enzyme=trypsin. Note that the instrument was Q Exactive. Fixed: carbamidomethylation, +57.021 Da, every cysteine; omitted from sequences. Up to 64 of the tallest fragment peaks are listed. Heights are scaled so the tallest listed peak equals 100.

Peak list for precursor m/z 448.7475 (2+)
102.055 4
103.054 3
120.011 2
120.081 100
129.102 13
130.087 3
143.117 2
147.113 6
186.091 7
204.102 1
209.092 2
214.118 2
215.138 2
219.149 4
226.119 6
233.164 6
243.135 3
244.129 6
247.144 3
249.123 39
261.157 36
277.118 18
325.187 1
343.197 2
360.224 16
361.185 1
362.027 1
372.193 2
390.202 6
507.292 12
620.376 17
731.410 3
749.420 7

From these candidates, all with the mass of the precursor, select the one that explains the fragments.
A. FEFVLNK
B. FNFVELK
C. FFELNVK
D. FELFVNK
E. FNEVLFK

Selected: D, FELFVNK.

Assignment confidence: 99%
Identified fragments: 102.06 [imm E]; 120.08 [imm F]; 129.10 [y1-18]; 130.09 [y1-17]; 147.11 [y1]; 214.12 [internal VN]; 215.14 [internal EL-28]; 219.15 [internal FV-28]; 243.14 [internal EL]; 244.13 [y2-17]; 247.14 [internal FV]; 249.12 [a2]; 261.16 [y2]; 277.12 [b2]; 343.20 [y3-17]; 360.22 [y3]; 361.19 [internal FVN]; 372.19 [b3-18]; 390.20 [b3]; 507.29 [y4]; 620.38 [y5]; 731.41 [y6-18]; 749.42 [y6]